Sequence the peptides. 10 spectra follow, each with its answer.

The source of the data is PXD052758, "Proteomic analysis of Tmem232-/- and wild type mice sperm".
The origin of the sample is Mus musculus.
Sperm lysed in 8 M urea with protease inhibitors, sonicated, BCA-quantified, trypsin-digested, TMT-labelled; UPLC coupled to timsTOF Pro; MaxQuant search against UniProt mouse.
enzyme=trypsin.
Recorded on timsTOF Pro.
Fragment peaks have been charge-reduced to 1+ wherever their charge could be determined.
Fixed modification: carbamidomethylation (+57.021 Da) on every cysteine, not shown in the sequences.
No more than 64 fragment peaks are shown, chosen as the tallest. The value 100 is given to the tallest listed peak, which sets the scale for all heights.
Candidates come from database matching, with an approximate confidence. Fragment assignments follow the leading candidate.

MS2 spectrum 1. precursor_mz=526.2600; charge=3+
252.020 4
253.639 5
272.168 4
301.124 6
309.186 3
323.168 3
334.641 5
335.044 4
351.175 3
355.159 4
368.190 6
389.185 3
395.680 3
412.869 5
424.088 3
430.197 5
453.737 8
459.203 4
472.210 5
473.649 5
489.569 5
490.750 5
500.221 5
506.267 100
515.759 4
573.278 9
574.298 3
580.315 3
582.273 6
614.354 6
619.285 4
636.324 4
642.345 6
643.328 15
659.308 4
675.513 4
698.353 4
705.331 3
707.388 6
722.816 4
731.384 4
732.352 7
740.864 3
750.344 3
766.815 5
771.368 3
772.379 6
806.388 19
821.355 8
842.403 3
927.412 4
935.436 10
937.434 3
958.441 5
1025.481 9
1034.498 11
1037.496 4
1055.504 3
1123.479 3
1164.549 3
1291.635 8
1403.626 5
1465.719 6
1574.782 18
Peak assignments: [(506.267, "y4"), (253.639, "y4(2+)"), (643.328, "y5"), (806.388, "y6"), (935.436, "y7"), (1034.498, "y8"), (582.273, "y9(2+)"), (1291.635, "y10"), (732.352, "y12(2+)"), (642.345, "b6"), (573.278, "y9-H2O(2+)"), (619.285, "b11-H2O(2+)")]
Ranking:
- IGDKEVEYHPSFR (confidence 99%)
Modifications: none
Elemental formula: C71H105N19O22
Calculated mass: 1575.7682 Da
Mass error: -6.3 ppm
Intensity explained: 45%
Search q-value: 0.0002
Protein: Dynein axonemal heavy chain 17 (Dnah17, Q69Z23)
Measured neutral mass: 1575.758 Da
Residues the ladder does not order: G2-D3, P10-R13

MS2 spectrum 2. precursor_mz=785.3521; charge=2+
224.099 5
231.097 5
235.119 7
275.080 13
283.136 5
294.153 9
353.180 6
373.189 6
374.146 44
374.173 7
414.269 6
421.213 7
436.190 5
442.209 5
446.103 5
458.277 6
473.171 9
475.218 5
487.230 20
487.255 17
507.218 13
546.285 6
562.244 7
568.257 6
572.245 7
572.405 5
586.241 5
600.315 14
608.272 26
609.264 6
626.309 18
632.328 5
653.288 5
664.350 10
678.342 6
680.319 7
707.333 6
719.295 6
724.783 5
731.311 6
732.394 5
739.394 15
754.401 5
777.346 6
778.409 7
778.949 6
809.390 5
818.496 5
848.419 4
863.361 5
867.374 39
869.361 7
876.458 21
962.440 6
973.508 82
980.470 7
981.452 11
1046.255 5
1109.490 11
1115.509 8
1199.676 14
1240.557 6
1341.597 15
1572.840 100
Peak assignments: [(436.190, "y3"), (507.218, "y4"), (608.272, "y5"), (707.333, "y6"), (867.374, "y7"), (980.470, "y8"), (1109.490, "y9"), (1240.557, "y10"), (1341.597, "y11"), (863.361, "b7"), (962.440, "b8"), (572.245, "b5-H2O")]
Ranking:
- VETMELCVTACEK (confidence 99%)
Modifications: only the fixed ones
Elemental formula: C63H108N16O24S3
Calculated mass: 1568.6885 Da
Mass error: +0.8 ppm
Intensity explained: 19%
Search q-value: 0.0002
Protein: Dynein axonemal light chain 4 (Dnal4, Q9DCM4)
Measured neutral mass: 1568.690 Da
Residues the ladder does not order: V1-E2, C11-K13

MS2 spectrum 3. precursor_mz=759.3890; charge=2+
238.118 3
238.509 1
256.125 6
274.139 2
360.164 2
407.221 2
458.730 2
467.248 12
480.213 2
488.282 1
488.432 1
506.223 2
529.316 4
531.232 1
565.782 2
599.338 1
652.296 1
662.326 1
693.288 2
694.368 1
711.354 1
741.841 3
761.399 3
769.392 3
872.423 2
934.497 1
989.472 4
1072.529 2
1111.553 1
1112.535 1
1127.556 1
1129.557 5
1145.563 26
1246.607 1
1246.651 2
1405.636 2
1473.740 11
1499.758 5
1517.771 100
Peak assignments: [(529.316, "y4"), (467.248, "y7(2+)"), (1145.563, "y9"), (274.139, "b3"), (989.472, "b9"), (1246.607, "b11"), (769.392, "y6-NH3"), (458.730, "y7-NH3(2+)"), (1127.556, "y9-H2O"), (256.125, "b3-H2O"), (1517.771, "parent"), (506.223, "internal FQET")]
Ranking:
- ATTVPDFQETRPR (confidence 90%)
Modifications: none
Elemental formula: C65H104N20O22
Calculated mass: 1516.7634 Da
Mass error: +0.0 ppm
Intensity explained: 72%
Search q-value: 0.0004
Protein: Endophilin-B2 (Sh3glb2, Q8R3V5)
Measured neutral mass: 1516.763 Da
Residues the ladder does not order: A1-T3, P5-D6, F7-E9, T10-R11, P12-R13

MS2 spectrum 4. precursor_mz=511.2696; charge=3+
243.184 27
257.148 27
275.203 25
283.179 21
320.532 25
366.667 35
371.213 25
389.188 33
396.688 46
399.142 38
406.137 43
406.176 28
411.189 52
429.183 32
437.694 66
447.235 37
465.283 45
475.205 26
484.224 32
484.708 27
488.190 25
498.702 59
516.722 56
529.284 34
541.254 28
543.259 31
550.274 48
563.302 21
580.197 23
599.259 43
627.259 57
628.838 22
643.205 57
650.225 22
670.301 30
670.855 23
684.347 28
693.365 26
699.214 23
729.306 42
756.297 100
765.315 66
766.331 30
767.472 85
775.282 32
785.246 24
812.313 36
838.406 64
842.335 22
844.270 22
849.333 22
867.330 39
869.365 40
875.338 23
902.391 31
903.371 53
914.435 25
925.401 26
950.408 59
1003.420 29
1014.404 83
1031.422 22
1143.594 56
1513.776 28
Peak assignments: [(275.203, "y2"), (767.472, "y6"), (1143.594, "y9"), (628.838, "y10(2+)"), (765.315, "b6"), (902.391, "b7"), (1031.422, "b8"), (371.213, "b3-H2O"), (1014.404, "b8-NH3"), (684.347, "b11-H2O(2+)")]
Ranking:
- KM[Oxidation]LSCEHELLKK (confidence 99%)
Modifications: oxidation on M2
Elemental formula: C65H114N18O20S2
Calculated mass: 1530.7898 Da
Mass error: -1.9 ppm
Intensity explained: 18%
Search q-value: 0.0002
Protein: Cysteine-rich secretory protein 1 (Crisp1, Q03401)
Measured neutral mass: 1530.787 Da
Residues the ladder does not order: K1-M2, S4-E6

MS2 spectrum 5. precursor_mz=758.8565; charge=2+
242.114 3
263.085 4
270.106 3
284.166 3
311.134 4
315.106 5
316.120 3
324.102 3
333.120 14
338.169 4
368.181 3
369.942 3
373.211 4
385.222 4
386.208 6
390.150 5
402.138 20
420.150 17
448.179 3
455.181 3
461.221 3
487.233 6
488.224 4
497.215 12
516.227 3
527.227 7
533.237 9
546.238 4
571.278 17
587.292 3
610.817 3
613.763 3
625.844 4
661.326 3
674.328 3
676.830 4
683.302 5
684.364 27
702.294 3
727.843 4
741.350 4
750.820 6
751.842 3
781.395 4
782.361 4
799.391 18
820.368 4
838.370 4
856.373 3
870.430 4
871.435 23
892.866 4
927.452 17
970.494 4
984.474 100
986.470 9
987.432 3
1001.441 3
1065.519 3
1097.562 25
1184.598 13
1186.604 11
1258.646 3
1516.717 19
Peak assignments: [(856.373, "y7"), (984.474, "y8"), (533.237, "b5"), (661.326, "b6"), (927.452, "b8"), (702.294, "y6-NH3"), (838.370, "y7-H2O")]
Ranking:
- EAGM[Oxidation]KKHEENEAK (confidence 90%)
Modifications: oxidation on M4
Elemental formula: C61H101N19O24S
Calculated mass: 1515.6988 Da
Mass error: -0.2 ppm
Intensity explained: 26%
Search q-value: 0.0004
Protein: Early endosome antigen 1 (Eea1, Q8BL66)
Measured neutral mass: 1515.698 Da
Residues the ladder does not order: E1-K5, H7-E8, E9-K13

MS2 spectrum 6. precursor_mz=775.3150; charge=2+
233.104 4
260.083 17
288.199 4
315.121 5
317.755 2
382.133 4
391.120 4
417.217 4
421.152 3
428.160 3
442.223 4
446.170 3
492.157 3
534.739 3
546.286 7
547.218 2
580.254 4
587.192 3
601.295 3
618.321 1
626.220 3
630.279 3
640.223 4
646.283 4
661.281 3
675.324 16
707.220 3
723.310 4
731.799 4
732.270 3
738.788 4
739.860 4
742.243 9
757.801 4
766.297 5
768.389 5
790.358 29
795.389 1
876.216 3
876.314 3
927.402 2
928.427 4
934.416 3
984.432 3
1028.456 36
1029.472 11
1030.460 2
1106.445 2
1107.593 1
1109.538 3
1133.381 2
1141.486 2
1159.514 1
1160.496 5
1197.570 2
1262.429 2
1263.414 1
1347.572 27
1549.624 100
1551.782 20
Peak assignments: [(288.199, "y2"), (546.286, "y4"), (675.324, "y5"), (790.358, "y6"), (927.402, "y7"), (1028.456, "y8"), (1159.514, "y9"), (580.254, "y9(2+)"), (1347.572, "y11"), (731.799, "y12(2+)"), (260.083, "b3"), (1133.381, "b10"), (1262.429, "b11"), (1141.486, "y9-H2O"), (766.297, "parent-H2O(2+)"), (1549.624, "parent"), (382.133, "internal HDE")]
Ranking:
- SDGMMTHDEEELR (confidence 99%)
Modifications: none
Elemental formula: C60H96N18O26S2
Calculated mass: 1548.6185 Da
Mass error: -1.9 ppm
Intensity explained: 62%
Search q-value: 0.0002
Measured neutral mass: 1548.615 Da
Residues the ladder does not order: L12-R13

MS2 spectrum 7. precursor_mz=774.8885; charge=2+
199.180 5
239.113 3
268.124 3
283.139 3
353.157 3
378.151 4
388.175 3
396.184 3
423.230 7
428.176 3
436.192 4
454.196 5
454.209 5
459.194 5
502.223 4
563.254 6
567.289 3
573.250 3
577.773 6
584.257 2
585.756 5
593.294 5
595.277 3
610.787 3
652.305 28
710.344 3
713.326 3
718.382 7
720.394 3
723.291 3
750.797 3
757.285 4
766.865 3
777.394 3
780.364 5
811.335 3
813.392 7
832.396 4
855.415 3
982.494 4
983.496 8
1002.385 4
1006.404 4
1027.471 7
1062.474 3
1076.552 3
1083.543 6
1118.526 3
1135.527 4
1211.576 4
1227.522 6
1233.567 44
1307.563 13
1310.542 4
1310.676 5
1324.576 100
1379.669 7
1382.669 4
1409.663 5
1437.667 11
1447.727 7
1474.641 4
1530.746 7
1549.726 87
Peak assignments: [(718.382, "y6"), (982.494, "y8"), (1310.676, "y11"), (1447.727, "y12"), (239.113, "b2"), (353.157, "b3"), (454.209, "b4"), (567.289, "b5"), (436.192, "b4-H2O"), (713.326, "b6-NH3"), (813.392, "b7-H2O")]
Ranking:
- THNTLYTPEMLTK (confidence 90%)
Modifications: none
Elemental formula: C68H109N17O22S
Calculated mass: 1547.7654 Da
Mass error: -1.9 ppm
Intensity explained: 10%
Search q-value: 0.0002
Protein: Exportin-5 (Xpo5, Q924C1)
Measured neutral mass: 1547.762 Da
Residues the ladder does not order: Y6-T7, P8-K13

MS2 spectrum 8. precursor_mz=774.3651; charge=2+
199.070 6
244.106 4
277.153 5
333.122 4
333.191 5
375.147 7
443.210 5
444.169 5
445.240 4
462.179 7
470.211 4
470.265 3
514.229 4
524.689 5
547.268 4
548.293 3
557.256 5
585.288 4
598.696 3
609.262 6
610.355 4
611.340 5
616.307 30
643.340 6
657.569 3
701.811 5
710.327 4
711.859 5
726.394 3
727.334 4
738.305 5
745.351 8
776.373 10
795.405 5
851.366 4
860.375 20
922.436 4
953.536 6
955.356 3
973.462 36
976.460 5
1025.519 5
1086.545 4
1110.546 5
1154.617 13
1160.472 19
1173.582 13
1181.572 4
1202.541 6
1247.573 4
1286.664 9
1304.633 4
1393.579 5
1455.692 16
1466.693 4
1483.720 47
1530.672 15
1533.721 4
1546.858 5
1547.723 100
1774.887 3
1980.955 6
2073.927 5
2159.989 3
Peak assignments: [(333.191, "y2"), (616.307, "y5"), (745.351, "y6"), (860.375, "y7"), (973.462, "y8"), (1086.545, "y9"), (1173.582, "y10"), (244.106, "b2"), (375.147, "b3"), (462.179, "b4"), (727.334, "y6-H2O"), (444.169, "b4-H2O"), (557.256, "b5-H2O"), (1547.723, "parent")]
Ranking:
- GWMSILDEPGEWK (confidence 99%)
Modifications: none
Elemental formula: C71H102N16O21S
Calculated mass: 1546.7126 Da
Mass error: +2.0 ppm
Intensity explained: 43%
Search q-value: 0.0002
Protein: TRIO and F-actin-binding protein (Triobp, Q99KW3)
Measured neutral mass: 1546.716 Da
Residues the ladder does not order: G1-W2, P9-E11, W12-K13

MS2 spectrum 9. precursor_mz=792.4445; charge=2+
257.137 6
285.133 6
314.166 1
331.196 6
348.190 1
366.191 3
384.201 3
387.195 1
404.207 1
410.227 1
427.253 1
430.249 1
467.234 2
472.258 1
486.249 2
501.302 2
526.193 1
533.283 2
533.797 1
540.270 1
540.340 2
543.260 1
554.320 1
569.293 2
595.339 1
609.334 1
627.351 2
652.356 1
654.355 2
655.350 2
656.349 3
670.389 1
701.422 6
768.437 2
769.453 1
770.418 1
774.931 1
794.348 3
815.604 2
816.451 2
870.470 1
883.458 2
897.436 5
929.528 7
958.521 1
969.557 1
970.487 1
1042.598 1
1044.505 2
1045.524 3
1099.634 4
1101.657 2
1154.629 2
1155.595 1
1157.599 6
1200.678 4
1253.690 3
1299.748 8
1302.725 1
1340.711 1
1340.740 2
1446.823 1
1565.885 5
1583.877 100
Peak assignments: [(331.196, "y3"), (501.302, "y5"), (701.422, "y7"), (816.451, "y8"), (929.528, "y9"), (1042.598, "y10"), (1099.634, "y11"), (1200.678, "y12"), (1299.748, "y13"), (1446.823, "y14"), (285.133, "b2"), (384.201, "b3"), (655.350, "b6"), (768.437, "b7"), (883.458, "b8"), (970.487, "b9"), (1154.629, "b11"), (1253.690, "b12"), (627.351, "b12(2+)"), (1340.711, "b13"), (314.166, "y3-NH3"), (366.191, "b3-H2O"), (467.234, "b4-H2O"), (533.283, "b10-H2O(2+)"), (257.137, "a2"), (1583.877, "parent"), (348.190, "internal FVT")]
Ranking:
- HFVTGIIDSLAVSPK (confidence 99%)
Modifications: none
Elemental formula: C73H118N18O21
Calculated mass: 1582.8719 Da
Mass error: +1.6 ppm
Intensity explained: 73%
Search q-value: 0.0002
Protein: Matrilin-2 (Matn2, O08746)
Measured neutral mass: 1582.874 Da
Residues the ladder does not order: P14-K15

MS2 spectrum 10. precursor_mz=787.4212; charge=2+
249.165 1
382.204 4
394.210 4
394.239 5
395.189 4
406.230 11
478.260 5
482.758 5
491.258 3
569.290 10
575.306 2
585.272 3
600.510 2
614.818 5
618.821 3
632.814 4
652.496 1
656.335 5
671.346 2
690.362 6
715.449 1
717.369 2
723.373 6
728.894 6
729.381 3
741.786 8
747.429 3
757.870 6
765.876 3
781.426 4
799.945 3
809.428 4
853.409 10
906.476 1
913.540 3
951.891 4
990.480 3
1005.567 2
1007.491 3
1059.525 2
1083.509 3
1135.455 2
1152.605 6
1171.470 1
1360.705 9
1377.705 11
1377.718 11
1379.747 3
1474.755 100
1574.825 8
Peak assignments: [(406.230, "y4"), (569.290, "y5"), (853.409, "y7"), (1152.605, "y10"), (1377.718, "y12"), (1474.755, "y13"), (1005.567, "b9"), (1360.705, "y12-NH3"), (728.894, "y13-H2O(2+)"), (729.381, "y13-NH3(2+)"), (491.258, "b5-H2O")]
Ranking:
- VPPQSVIHFYSATK (confidence 90%)
Modifications: none
Elemental formula: C74H112N18O20
Calculated mass: 1572.8300 Da
Mass error: -1.4 ppm
Intensity explained: 54%
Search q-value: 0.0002
Protein: Dehydrogenase/reductase SDR family member 11 (Dhrs11, Q3U0B3)
Measured neutral mass: 1572.828 Da
Residues the ladder does not order: P3-Q4, S5-I7, H8-F9, S11-K14